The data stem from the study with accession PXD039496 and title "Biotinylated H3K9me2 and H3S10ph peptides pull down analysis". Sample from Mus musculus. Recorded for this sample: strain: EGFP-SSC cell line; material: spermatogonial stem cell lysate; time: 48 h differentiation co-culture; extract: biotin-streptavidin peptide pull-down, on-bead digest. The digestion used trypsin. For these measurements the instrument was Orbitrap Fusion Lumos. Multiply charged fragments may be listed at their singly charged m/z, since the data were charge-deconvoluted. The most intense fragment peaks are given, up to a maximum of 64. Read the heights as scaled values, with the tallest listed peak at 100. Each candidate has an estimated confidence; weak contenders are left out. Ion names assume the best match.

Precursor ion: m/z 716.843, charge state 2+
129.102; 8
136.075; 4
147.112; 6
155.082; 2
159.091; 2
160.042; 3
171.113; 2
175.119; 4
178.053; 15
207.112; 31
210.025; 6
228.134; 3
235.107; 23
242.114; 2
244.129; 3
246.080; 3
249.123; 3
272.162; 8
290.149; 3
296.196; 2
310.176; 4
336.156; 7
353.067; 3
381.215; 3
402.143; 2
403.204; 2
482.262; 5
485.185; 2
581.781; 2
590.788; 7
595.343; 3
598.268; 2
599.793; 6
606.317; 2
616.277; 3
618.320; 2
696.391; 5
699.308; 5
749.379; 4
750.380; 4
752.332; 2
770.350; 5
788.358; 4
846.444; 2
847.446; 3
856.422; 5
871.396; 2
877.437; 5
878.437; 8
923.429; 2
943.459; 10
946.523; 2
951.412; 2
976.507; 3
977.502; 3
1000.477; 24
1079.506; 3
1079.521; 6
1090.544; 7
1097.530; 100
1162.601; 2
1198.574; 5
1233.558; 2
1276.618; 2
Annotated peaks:
mz,ion
147.112,y1+ +K
310.176,y2+ +Y
381.215,y3+ +A
482.262,y4+ +T
595.343,y5+ +L
696.391,y6+ +T
856.422,y7+ +C[Carbamidomethyl]
943.459,y8+ +S
1000.477,y9+ +G
1097.530,y10+ +P
1198.574,y11+ +T
599.793,y11++
235.107,b2+ +SF
336.156,b3+ +T
951.412,b9+
129.102,y1-H2O+
1079.521,y10-H2O+
590.788,y11-H2O++
207.112,a2+
923.429,a9+
155.082,internal PG
242.114,internal PGS
249.123,internal FT
402.143,internal PGSC[Carbamidomethyl]
616.277,internal PGSC[Carbamidomethyl]TL
136.075,Imm-Y
Interpretation: SFTPGSC[Carbamidomethyl]TLTAYK (prob. 99%)
Modified residues: carbamidomethylation on C7 | Bond coverage: 11 of 12 | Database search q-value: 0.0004 | From protein: Pre-mRNA-processing-splicing factor 8 (Prpf8, Q99PV0) | Species: Mus musculus | Precursor neutral mass: 1431.671 Da | Order taken from the database: S1-F2